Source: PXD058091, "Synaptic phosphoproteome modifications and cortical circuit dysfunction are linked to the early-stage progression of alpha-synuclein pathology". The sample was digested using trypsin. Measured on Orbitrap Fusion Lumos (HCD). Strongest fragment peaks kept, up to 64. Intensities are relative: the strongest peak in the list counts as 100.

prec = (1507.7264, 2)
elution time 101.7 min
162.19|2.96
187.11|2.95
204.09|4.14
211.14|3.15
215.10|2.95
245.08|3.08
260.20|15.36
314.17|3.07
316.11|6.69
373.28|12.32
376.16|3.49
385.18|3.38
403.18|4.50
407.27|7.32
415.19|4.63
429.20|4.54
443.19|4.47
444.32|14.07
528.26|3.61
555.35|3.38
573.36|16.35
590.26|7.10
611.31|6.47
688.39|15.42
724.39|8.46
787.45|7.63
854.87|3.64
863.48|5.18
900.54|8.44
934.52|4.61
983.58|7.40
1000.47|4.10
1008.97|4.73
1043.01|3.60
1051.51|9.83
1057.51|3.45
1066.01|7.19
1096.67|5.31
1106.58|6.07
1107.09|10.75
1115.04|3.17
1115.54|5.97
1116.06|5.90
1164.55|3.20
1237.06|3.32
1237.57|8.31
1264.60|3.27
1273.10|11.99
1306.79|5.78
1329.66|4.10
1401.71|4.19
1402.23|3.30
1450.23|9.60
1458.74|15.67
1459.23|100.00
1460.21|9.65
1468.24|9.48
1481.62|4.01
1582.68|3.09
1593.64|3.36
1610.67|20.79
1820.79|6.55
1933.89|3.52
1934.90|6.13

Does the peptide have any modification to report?
Yes, modified as follows: phosphorylation on T17.

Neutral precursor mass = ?
First m/z − 1.00728, then × 2: 3013.438 Da.

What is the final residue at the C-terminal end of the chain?
K, that is, lysine.

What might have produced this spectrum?
DVNNFDQDFTREEPILT[Phospho]LVDEAIIK
ID confidence: 0.99

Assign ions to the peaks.
187.11 a2; 211.14 int. PI; 215.10 b2; 245.08 int. DE; 260.20 y2; 314.17 int. EAI; 316.11 int. DEA; 373.28 y3; 376.16 int. NNF; 415.19 int. VDEA; 429.20 int. DEAI; 443.19 b4; 444.32 y4; 555.35 y5-H2O; 573.36 y5; 590.26 b5; 688.39 y6; 787.45 y7; 900.54 y8; 983.58 y9-H3PO4; 1008.97 b17-H3PO4++; 1096.67 y10-H3PO4; 1106.58 y19-H3PO4++; 1107.09 y19-H3PO4++ isotope; 1115.04 b19-H3PO4++; 1115.54 b19-H3PO4++ isotope; 1237.06 b21-H3PO4++; 1237.57 b21-H3PO4++ isotope; 1306.79 y12-H3PO4; 1458.74 p-H3PO4++; 1481.62 b12; 1582.68 a13; 1593.64 b13-NH3; 1610.67 b13; 1820.79 b15; 1933.89 b16; 1934.90 b16 isotope

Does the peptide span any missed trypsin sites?
The chain stayed uncut after R11, which makes 1.

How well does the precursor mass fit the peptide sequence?
Taking 1507.7234 as the calculated m/z, the error equals +2.0 ppm.